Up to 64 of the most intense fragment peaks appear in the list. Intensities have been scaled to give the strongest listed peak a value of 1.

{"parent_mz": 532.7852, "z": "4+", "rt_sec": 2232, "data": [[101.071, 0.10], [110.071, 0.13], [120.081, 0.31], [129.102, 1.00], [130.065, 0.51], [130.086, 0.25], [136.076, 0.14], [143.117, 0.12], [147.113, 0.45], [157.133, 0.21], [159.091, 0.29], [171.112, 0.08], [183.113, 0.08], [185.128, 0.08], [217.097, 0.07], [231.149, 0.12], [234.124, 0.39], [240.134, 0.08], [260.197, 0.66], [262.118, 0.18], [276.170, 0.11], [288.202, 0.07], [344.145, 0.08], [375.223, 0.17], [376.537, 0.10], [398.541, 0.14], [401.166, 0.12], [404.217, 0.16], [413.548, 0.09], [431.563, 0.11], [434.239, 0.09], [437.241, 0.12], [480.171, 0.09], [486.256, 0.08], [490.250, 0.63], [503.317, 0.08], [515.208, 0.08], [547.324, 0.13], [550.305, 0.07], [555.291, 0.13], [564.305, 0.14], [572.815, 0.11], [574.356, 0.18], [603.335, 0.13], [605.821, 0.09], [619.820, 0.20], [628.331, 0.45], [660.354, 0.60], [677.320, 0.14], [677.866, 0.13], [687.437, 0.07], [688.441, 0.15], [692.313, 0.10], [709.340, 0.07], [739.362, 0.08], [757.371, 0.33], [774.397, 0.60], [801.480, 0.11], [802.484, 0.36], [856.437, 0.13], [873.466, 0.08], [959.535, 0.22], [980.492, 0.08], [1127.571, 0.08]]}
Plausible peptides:
1. KFTGIKHEWQVNGLDDIK (prob. 0.99)
Formula: C97H150N26O28; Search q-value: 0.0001; Protein match: Cofilin-2 (CFL2, Q9Y281); Taxon: Homo sapiens; Neutral mass: 2127.112 Da; Residues the ladder does not order: K1-F2, T3-G4, K6-W9
Fragment annotation:
101.07  Q immonium
110.07  H immonium
120.08  F immonium
129.10  y1-H2O
130.09  y1-NH3
143.12  internal GI-CO
147.11  y1
159.09  W immonium
171.11  internal GI
260.20  y2
276.17  b2
344.15  internal LDD
375.22  y3
376.54  b9 3+
401.17  internal GLDD
434.24  b4
437.24  y8 2+
490.25  y4
547.32  b5
564.31  b9 2+
603.34  y5
619.82  b10-NH3 2+
628.33  b10 2+
660.35  y6
677.87  b11 2+
757.37  y7-NH3
774.40  y7
856.44  y8-NH3
873.47  y8
Likely interfering peptide: NFNIAGTVVK, charge 2, m/z 531.80; its peaks: b2 262.12, y5 503.32, y6 574.36, y7 687.44, y8 801.48

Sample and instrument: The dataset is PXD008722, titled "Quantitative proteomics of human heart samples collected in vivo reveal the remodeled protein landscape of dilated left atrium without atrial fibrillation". The biological source of the sample is Homo sapiens. Sample conditions: material: right atrium biopsy; clinical group: mitral valve regurgitation; fraction: 10. Cleavage enzyme: trypsin. The instrument in this experiment was Q Exactive; ions were fragmented by HCD.